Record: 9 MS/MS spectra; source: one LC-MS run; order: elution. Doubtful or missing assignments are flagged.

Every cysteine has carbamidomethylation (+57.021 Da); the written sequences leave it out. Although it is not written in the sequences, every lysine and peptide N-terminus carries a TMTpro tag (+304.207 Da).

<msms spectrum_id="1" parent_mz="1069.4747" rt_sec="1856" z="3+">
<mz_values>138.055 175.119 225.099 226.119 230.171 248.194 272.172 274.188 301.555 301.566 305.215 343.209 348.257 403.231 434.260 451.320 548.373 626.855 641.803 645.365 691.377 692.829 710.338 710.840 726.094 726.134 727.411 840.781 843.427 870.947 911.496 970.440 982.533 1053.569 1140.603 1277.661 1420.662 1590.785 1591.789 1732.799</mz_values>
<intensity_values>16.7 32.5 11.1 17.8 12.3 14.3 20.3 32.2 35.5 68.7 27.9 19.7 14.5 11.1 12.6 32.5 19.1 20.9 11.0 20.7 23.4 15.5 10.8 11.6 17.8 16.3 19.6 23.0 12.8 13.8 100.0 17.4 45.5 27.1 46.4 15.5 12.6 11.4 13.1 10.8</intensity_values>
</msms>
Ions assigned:
y1 175.12
y2 274.19
whole tag 305.22
y3 403.23
b3-H3PO4 645.37
y6 727.41
y8 911.50
y9 982.53
y10 1053.57
y11 1140.60
y12 1277.66
y15 1590.79
y15 isotope 1591.79
Peptide call: S[Phospho]RDESASETST[Phospho]PSEHSAAPSPQVEVR with an M+1 precursor, 0.25; else S[Phospho]RDESASETS[Phospho]TPSEHSAAPSPQVEVR with an M+1 precursor, 0.15; else S[Phospho]RDESAS[Phospho]ETSTPSEHSAAPSPQVEVR with an M+1 precursor, 0.15; else S[Phospho]RDES[Phospho]ASETSTPSEHSAAPSPQVEVR with an M+1 precursor, 0.10; else another sequence or form, 0.35
Too few site-determining ions to place the modification firmly.

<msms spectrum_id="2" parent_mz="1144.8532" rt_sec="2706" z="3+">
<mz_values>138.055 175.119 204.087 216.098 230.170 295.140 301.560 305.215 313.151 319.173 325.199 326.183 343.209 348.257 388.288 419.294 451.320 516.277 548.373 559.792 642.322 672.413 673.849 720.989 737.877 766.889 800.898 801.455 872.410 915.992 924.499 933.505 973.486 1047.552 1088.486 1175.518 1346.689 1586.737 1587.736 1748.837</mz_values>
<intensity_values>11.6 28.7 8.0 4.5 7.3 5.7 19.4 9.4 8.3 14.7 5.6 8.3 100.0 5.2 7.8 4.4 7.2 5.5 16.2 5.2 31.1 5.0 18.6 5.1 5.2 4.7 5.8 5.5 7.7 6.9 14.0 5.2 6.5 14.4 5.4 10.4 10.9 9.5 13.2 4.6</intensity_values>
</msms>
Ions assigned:
y1 175.12
internal SQ 216.10
whole tag 305.22
y6-NH3++ 313.15
y3-H2O 325.20
y3-NH3 326.18
y3 343.21
b7-H3PO4++ 516.28
b8-H3PO4++ 559.79
y6 642.32
b4-H3PO4 672.41
b10-H3PO4++ 673.85
b11-H3PO4++ 737.88
b5-H3PO4 801.46
y8 872.41
y10 1088.49
y11 1175.52
b10-H3PO4 1346.69
y15 1586.74
y15 isotope 1587.74
Peptide call: RAAS[Phospho]ETESLDQGSEPSQVSSETEPSDPAR with an M+1 precursor, 0.75; else RAASET[Phospho]ESLDQGSEPSQVSSETEPSDPAR with an M+1 precursor, 0.10; else another sequence or form, 0.15
Too few site-determining ions to place the modification firmly.
Organism: Mus musculus

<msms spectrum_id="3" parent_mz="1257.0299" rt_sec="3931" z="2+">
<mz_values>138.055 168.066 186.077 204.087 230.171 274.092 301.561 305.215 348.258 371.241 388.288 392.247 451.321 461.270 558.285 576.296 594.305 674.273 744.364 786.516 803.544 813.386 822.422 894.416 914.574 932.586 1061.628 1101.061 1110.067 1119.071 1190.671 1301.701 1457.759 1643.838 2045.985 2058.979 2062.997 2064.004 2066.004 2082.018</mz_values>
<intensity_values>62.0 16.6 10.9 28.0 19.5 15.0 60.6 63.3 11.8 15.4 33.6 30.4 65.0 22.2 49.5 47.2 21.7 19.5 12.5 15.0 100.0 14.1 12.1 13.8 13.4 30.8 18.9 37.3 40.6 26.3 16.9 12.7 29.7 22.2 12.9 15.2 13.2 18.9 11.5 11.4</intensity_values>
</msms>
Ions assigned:
whole tag 305.22
b1 392.25
y1 451.32
b2-H3PO4 461.27
b3-H3PO4 576.30
b3 674.27
y4-NH3 786.52
y4 803.54
y5-H2O 914.57
y5 932.59
y6 1061.63
y7 1190.67
y8-H2O 1301.70
Peptide call: SS[Phospho]DWS[Phospho]S[Phospho]EEEEPVRK, 0.95
Organism: Mus musculus
Residues the ladder does not order: S2-D3, W4-E7, P11-R13

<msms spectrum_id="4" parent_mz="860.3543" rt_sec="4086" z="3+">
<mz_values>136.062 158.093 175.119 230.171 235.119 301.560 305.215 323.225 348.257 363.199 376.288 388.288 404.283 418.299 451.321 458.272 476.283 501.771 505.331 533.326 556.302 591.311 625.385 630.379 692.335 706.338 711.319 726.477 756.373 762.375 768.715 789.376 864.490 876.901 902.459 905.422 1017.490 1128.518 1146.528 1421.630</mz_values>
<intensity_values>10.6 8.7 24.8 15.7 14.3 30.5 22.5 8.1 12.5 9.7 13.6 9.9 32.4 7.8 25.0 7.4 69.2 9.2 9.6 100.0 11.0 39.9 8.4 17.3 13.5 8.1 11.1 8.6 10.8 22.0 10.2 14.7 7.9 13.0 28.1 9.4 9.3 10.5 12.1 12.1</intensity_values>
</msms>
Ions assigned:
y1-NH3 158.09
y1 175.12
internal PH 235.12
whole tag 305.22
y3 363.20
a1 376.29
b1 404.28
y4-H2O 458.27
y4 476.28
a2 505.33
b2 533.33
y5 591.31
b3 630.38
y6 706.34
y7-H3PO4 789.38
b5 864.49
y8-H3PO4 902.46
y9-H3PO4 1017.49
y10-H3PO4 1146.53
Peptide call: VEPPHS[Phospho]S[Phospho]HEDLT[Phospho]DDLSTR, 0.98
Organism: Mus musculus
Residues the ladder does not order: P4-H5, S6-T12, S16-T17

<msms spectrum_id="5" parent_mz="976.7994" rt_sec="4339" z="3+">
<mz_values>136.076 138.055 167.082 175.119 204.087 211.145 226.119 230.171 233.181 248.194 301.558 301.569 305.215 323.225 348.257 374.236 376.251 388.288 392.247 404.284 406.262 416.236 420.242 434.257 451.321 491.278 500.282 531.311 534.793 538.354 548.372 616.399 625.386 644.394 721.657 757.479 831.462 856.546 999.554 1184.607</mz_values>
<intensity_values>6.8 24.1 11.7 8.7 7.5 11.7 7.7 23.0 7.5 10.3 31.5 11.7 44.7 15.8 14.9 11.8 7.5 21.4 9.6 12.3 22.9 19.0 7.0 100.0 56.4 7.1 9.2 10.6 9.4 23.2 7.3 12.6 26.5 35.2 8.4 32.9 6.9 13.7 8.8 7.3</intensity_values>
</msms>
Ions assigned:
imm. Y 136.08
internal PI 211.15
whole tag 305.22
a1 406.26
y5-H3PO4++ 416.24
b1 434.26
y1 451.32
y7-H3PO4++ 500.28
b2 531.31
y2 538.35
a3 616.40
y3 625.39
b3 644.39
b4 757.48
y5-H3PO4 831.46
b5 856.55
y7-H3PO4 999.55
Peptide call: EPIIVNGQETYDS[Phospho]PAS[Phospho]HSSK with an M+1 precursor, 0.75; else EPIIVNGQETY[Phospho]DSPAS[Phospho]HSSK with an M+1 precursor, 0.10; else EPIIVNGQET[Phospho]YDSPAS[Phospho]HSSK with an M+1 precursor, 0.05
Too few site-determining ions to place the modification firmly.
Organism: Mus musculus

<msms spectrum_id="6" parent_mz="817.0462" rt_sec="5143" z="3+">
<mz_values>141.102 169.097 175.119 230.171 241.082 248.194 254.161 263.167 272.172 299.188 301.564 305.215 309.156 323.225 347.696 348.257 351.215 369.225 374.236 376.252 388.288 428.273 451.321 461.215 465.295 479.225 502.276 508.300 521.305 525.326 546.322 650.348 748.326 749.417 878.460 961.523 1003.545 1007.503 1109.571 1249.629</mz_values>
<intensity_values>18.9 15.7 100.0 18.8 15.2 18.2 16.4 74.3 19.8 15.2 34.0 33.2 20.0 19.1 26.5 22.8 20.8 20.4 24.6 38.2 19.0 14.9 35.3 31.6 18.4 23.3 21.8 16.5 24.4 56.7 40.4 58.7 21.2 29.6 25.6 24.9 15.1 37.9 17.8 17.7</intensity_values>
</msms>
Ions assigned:
y1 175.12
internal PR 254.16
y4++ 263.17
whole tag 305.22
internal PPN 309.16
internal PPR 351.22
y3 428.27
y9-H3PO4++ 502.28
y4-NH3 508.30
b2-H3PO4 521.31
y4 525.33
b3-H3PO4 650.35
b3 748.33
b4-H3PO4 749.42
b5-H3PO4 878.46
y9-H3PO4 1003.55
b6-H3PO4 1007.50
b8-H3PO4 1249.63
Peptide call: S[Phospho]FEVEEIEPPNST[Phospho]PPRR with an M+1 precursor, 0.50; else another sequence or form, 0.50

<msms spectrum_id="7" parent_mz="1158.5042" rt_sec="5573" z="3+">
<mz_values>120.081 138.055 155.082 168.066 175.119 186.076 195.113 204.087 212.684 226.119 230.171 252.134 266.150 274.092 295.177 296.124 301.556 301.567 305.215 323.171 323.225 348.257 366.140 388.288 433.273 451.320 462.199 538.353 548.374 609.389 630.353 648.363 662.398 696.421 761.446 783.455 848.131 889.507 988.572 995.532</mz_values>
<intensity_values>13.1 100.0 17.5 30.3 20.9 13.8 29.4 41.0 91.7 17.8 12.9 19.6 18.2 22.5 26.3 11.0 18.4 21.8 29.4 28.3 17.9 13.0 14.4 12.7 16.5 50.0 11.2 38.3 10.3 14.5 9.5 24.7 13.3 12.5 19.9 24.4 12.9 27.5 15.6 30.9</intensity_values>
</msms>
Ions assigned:
imm. F 120.08
whole tag 305.22
b1 433.27
y1 451.32
y2 538.35
y3 609.39
b3-H2O 630.35
b3 648.36
y4 696.42
b4 761.45
y5 783.46
b5 889.51
b6 988.57
y7 995.53
Peptide call: QSQIQVFEDGADT[Phospho]TS[Phospho]PET[Phospho]PDSSASK, 0.35; else QSQIQVFEDGADTT[Phospho]S[Phospho]PET[Phospho]PDSSASK, 0.35; else QSQIQVFEDGADT[Phospho]T[Phospho]S[Phospho]PETPDSSASK, 0.10; else QSQIQVFEDGADT[Phospho]T[Phospho]SPET[Phospho]PDSSASK, 0.05; else another sequence or form, 0.15
Too few site-determining ions to place the modification firmly.
Organism: Mus musculus

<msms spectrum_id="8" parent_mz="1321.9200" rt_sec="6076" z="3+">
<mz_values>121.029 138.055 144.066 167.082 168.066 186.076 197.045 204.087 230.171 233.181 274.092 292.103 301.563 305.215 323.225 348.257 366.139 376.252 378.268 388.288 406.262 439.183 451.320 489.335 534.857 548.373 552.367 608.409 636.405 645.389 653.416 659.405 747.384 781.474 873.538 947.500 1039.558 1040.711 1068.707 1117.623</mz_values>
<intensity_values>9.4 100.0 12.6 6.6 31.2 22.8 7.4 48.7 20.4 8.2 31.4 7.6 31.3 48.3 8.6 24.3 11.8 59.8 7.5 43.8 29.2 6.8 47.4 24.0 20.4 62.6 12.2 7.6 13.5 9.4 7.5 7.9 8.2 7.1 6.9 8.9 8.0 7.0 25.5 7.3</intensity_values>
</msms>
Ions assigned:
whole tag 305.22
a1 348.26
b1 376.25
internal PPED 439.18
y1 451.32
b2 489.34
b4++ 534.86
y2 552.37
a3 608.41
b3 636.41
y3 653.42
y4 781.47
y6 1039.56
a4 1040.71
b4 1068.71
Peptide call: ALFKPPEDS[Phospho]QDDES[Phospho]DS[Phospho]DAEEEQTTK, 0.70; else another sequence or form, 0.30

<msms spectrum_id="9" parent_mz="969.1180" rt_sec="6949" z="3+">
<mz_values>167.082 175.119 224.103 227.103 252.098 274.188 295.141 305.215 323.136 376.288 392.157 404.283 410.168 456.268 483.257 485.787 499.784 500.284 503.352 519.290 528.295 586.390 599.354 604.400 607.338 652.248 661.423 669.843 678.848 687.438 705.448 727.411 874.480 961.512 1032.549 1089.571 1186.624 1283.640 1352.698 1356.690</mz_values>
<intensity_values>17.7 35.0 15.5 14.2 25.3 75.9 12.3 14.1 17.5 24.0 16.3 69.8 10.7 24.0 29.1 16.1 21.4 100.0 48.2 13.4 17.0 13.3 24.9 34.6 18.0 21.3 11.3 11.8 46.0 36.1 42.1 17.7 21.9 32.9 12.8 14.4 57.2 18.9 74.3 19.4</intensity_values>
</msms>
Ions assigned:
y1 175.12
internal PE 227.10
y2 274.19
whole tag 305.22
a1 376.29
b1 404.28
b6-H3PO4++ 456.27
y4-NH3 483.26
b7-H3PO4++ 499.78
y4 500.28
b2 503.35
b8-H3PO4++ 528.30
b3-H2O 586.39
y5 599.35
b3 604.40
b10-H3PO4++ 678.85
b4-H2O 687.44
b4 705.45
y6 727.41
y7 874.48
y8 961.51
y9 1032.55
y10 1089.57
y11 1186.62
y13-H3PO4 1352.70
b10-H3PO4 1356.69
Peptide call: VVTTHS[Phospho]SGWDPS[Phospho]PGASFQVPEVR with an M+1 precursor, 0.80; else VVTT[Phospho]HSSGWDPS[Phospho]PGASFQVPEVR with an M+1 precursor, 0.10; else VVTTHSS[Phospho]GWDPS[Phospho]PGASFQVPEVR with an M+1 precursor, 0.05
Too few site-determining ions to place the modification firmly.
Organism: Mus musculus

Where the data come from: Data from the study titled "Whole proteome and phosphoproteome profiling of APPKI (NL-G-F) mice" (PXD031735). Species sampled: Mus musculus. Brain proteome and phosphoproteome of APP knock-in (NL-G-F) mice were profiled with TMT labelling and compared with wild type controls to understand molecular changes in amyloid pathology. Enzyme: trypsin. Instrument: Q Exactive HF (fragmentation by HCD).